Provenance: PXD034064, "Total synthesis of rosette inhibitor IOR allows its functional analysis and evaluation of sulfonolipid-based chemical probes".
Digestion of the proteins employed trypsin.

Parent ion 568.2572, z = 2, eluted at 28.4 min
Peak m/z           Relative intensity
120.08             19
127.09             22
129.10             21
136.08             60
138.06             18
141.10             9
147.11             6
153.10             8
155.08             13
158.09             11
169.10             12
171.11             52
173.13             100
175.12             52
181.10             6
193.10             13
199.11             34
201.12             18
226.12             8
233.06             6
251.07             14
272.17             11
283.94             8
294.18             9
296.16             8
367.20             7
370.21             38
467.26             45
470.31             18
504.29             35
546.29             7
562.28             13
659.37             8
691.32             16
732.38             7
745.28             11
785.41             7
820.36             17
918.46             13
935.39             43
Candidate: SIDEEMQQR (prob. 99%)
Molecular formula: C44H74N14O19S
Calculated mass: 1134.4975 Da
Cleavages seen: 5 of 8
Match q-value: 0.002
Protein: AP-1 complex subunit gamma (PTSG_10511, F2UPV6)
Protein's organism: Salpingoeca rosetta
Ions assigned: 158.09 y1-NH3, 173.13 a2, 175.12 y1, 201.12 b2, 562.28 y4, 691.32 y5, 820.36 y6, 935.39 y7